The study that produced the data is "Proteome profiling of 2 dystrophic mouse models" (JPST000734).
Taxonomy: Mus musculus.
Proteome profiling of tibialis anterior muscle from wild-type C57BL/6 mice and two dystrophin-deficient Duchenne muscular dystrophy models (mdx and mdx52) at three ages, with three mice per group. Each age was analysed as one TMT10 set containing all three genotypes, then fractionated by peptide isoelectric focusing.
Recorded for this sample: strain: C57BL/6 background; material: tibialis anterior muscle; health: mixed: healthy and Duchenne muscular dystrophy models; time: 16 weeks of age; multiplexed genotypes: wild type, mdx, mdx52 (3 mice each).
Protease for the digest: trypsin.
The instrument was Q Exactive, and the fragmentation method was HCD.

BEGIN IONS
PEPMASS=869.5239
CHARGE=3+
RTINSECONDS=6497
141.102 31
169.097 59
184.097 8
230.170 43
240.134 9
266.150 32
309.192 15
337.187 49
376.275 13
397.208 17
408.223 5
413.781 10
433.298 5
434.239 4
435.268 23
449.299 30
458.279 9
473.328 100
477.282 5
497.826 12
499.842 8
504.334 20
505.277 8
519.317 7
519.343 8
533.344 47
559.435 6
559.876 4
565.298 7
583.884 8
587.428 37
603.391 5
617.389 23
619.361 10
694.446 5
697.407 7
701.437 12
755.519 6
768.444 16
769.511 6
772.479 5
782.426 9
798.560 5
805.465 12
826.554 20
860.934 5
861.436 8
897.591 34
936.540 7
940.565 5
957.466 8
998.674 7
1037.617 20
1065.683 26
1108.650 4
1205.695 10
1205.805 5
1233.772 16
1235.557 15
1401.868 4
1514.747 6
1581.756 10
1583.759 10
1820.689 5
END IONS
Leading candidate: (+229.16)-K(+229.16)PAAAPAPAPAPAPAPAK(+100.02)PK(+229.16) (85%) or none of these (15%)
Modified residues: a TMT 6/10/11-plex tag on the N-terminus, a TMT 6/10/11-plex tag on K1, succinylation on K18 and a TMT 6/10/11-plex tag on K20
Calculated monoisotopic mass: 2605.5564 Da
Error: -2.5 ppm
Explained intensity: 74%
Bond coverage: 16 of 19
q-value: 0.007
Source protein: Myosin light chain 1/3, skeletal muscle isoform (Myl1, P05977)
Position in protein: 9-28
Protein's organism: Mus musculus
Precursor neutral mass: 2605.550 Da
What each peak is: 141.102 -> internal-PA-CO, 169.097 -> internal-PA, 230.170 -> intact tag, 240.134 -> internal-PAA, 266.150 -> internal-PAP, 337.187 -> internal-APAP, 376.275 -> y1, 397.208 -> internal-PAK(+100.02), 408.223 -> internal-PAAAP, 413.781 -> b4(2+), 434.239 -> internal-PAPAP, 435.268 -> y5(2+), 449.299 -> b5(2+), 473.328 -> y2, 497.826 -> b6(2+), 505.277 -> internal-PAPAPA, 519.317 -> y7(2+), 533.344 -> b7(2+), 559.435 -> a1, 565.298 -> internal-PAPAK(+100.02), 587.428 -> b1, 617.389 -> b9(2+), 701.437 -> y3, 755.519 -> b3, 772.479 -> y4, 798.560 -> a4, 826.554 -> b4, 897.591 -> b5, 940.565 -> y6, 1037.617 -> y7, 1065.683 -> b7, 1108.650 -> y8, 1233.772 -> b9, 1401.868 -> b11